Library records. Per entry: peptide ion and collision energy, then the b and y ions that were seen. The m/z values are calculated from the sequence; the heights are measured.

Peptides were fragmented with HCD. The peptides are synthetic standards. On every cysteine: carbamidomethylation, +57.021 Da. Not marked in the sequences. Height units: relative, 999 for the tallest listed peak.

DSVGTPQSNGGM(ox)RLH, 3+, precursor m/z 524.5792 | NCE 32
	156.077	390 "y1"
	203.066	190 "b2"
	269.161	30 "y2"
	302.135	20 "b3"
	343.674	20 "y6²⁺"
	359.156	30 "b4"
	425.262	20 "y3"
	444.211	40 "y8²⁺"
	460.204	20 "b5"
	508.241	50 "y9²⁺"
	556.767	999 "y10²⁺"
	607.291	90 "y11²⁺"
	629.319	30 "y5"
	635.802	290 "y12²⁺"
	685.336	70 "y13²⁺"
	686.340	80 "y6"
	800.383	60 "y7"
	887.415	140 "y8"
	1112.527	20 "y10"

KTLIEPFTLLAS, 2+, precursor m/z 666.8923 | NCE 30
	106.050	50 "y1"
	177.087	230 "y2"
	290.171	50 "y3"
	343.234	20 "b3"
	456.318	180 "b4"
	465.768	130 "b8²⁺"
	504.303	30 "y5"
	522.310	130 "b9²⁺"
	578.852	90 "b10²⁺"
	585.361	170 "b5"
	614.371	20 "b11²⁺"
	748.424	40 "y7"
	829.482	70 "b7"
	877.467	10 "y8"
	930.529	400 "b8"
	1043.614	999 "b9"
	1156.698	220 "b10"

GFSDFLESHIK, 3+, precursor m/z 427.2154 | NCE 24
	147.113	140 "y1"
	199.132	20 "y3²⁺"
	205.097	430 "b2"
	242.648	80 "y4²⁺"
	260.197	130 "y2"
	292.129	60 "b3"
	307.169	20 "y5²⁺"
	363.711	70 "y6²⁺"
	397.256	110 "y3"
	407.156	20 "b4"
	437.245	519 "y7²⁺"
	484.288	470 "y4"
	494.759	190 "y8²⁺"
	538.275	989 "y9²⁺"
	554.225	40 "b5"
	567.267	10 "b10²⁺"
	613.330	999 "y5"
	726.414	709 "y6"
	873.483	300 "y7"
	988.510	40 "y8"

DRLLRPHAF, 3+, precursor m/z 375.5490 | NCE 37
	166.086	999 "y1"
	237.123	130 "y2"
	272.135	260 "b2"
	327.706	330 "b5²⁺"
	374.182	20 "y3"
	376.232	220 "b6²⁺"
	385.219	200 "b3"
	427.256	20 "y7²⁺"
	444.762	579 "b7²⁺"
	471.235	20 "y4"
	480.280	40 "b8²⁺"
	498.303	210 "b4"
	505.306	20 "y8²⁺"
	627.336	10 "y5"
	654.405	50 "b5"
	751.457	210 "b6"